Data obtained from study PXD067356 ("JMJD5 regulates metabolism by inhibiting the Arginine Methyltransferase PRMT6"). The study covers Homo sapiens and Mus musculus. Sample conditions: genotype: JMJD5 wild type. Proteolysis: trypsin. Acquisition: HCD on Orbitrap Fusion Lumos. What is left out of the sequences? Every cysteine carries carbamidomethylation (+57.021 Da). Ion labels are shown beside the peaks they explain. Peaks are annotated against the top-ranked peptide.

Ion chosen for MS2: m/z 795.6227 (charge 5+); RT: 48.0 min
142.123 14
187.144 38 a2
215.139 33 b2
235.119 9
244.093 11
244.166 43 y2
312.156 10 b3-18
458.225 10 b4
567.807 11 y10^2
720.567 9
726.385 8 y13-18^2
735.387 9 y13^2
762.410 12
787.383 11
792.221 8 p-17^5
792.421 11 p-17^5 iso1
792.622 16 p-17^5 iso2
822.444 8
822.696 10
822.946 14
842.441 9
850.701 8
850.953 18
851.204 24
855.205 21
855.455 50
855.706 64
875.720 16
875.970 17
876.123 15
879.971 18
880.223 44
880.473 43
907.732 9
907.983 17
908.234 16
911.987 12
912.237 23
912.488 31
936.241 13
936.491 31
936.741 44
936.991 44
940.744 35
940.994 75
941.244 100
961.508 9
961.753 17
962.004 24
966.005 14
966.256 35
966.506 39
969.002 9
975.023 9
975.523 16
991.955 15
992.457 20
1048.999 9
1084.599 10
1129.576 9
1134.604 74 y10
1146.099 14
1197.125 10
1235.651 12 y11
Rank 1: LTDQVMQNPRVLAALQERLDNVPHTPSSYIETLPK
P(correct): 60%